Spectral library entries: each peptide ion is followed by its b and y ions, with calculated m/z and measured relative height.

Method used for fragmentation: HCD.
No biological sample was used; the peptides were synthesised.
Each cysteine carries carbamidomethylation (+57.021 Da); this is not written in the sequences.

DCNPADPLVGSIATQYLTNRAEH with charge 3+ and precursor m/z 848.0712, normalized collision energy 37
156.077	100	y1
276.065	53	b2
285.119	5	y2
390.108	13	b3
512.258	6	y4
626.300	9	y5
652.323	4	y11^2
727.348	22	y6
830.426	7	y15^2
840.432	17	y7
935.495	15	y17^2
1003.496	18	y8
1131.554	15	y9
1232.602	16	y10
1303.639	22	y11

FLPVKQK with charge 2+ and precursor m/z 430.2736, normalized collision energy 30
147.113	16	y1
261.160	15	b2
275.171	7	y2
300.197	68	y5^2
356.739	5	y6^2
403.266	13	y3
502.335	8	y4
599.388	100	y5

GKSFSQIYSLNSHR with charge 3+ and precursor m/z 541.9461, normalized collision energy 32
175.119	27	y1
186.124	39	b2
257.130	5	y4^2
273.156	8	b3
312.178	7	y2
313.672	7	y5^2
318.161	5	b6^2
357.188	21	y6^2
399.210	22	y3
438.720	17	y7^2
507.256	5	b5
513.253	61	y4
559.291	7	y9^2
602.807	13	y10^2
626.337	36	y5
635.315	58	b6
676.341	15	y11^2
713.369	100	y6
719.857	28	y12^2
748.399	34	b7
876.432	63	y7
911.462	6	b8
989.516	9	y8
998.494	5	b9

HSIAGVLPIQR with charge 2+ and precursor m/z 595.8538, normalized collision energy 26
175.119	12	y1
225.098	100	b2
338.182	35	b3
409.219	43	b4
466.241	4	b5
513.314	35	y4
565.309	27	b6
626.398	37	y5
678.393	25	b7
725.467	11	y6
775.446	8	b8
782.488	67	y7
853.525	91	y8
966.609	82	y9
1053.641	66	y10

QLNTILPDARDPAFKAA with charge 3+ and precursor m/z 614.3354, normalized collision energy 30
161.092	18	y2
242.150	32	b2
289.187	24	y3
356.193	7	b3
436.255	8	y4
438.240	1	y8^2
457.241	6	b4
473.759	66	y9^2
507.293	15	y5
531.272	4	y10^2
570.325	5	b5
579.799	100	y11^2
604.345	32	y6
636.341	79	y12^2
692.883	24	y13^2
703.375	2	b13^2
743.407	14	y14^2
776.910	6	b14^2
800.428	27	y15^2
856.970	4	y16^2
946.510	5	y9
1061.537	3	y10
1158.590	25	y11
1271.674	5	y12

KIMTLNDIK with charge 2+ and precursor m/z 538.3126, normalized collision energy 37
147.113	100	y1
242.186	17	b2
260.197	48	y2
489.267	21	y4
602.351	16	y5
703.398	20	y6
816.428	29	b7
834.439	42	y7
947.523	17	y8

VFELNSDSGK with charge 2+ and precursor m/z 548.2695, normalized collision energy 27
147.113	1	y1
204.134	2	y2
247.144	46	b2
291.166	8	y3
304.138	1	y6^2
360.680	1	y7^2
376.187	17	b3
406.193	3	y4
425.201	1	y8^2
489.271	2	b4
493.225	9	y5
498.735	13	y9^2
603.314	1	b5
607.268	27	y6
690.346	1	b6
720.352	41	y7
805.373	1	b7
849.395	100	y8
996.463	25	y9

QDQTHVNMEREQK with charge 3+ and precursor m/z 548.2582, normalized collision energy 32
147.113	40	y1
244.093	29	b2
275.171	27	y2
467.724	39	y7^2
517.258	87	y8^2
585.788	100	y9^2
636.312	60	y10^2
684.802	15	b11^2
689.358	36	y5
700.341	46	y11^2
757.854	82	y12^2
820.398	44	y6
934.441	81	y7
1033.510	39	y8

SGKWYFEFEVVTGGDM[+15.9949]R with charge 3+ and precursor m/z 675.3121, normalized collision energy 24
175.119	6	y1
273.156	5	b3
322.154	9	y2
326.640	14	y6^2
376.174	12	y7^2
437.181	3	y3
494.203	19	y4
523.243	8	b8^2
551.224	73	y5
587.764	31	b9^2
637.298	42	b10^2
652.272	100	y6
686.832	8	b11^2
737.356	16	b12^2
751.340	51	y7
769.367	7	b6
850.409	19	y8
898.409	17	b7
979.451	5	y9
1045.478	6	b8
1174.520	25	b9
1273.589	27	b10
1372.657	7	b11

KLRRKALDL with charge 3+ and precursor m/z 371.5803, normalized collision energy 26
132.102	14	y1
247.129	4	y2
277.698	1	b4^2
341.745	1	b5^2
377.264	2	b6^2
398.287	1	b3
433.806	11	b7^2
436.277	1	y7^2
491.319	100	b8^2
492.819	2	y8^2
554.389	1	b4
559.345	1	y5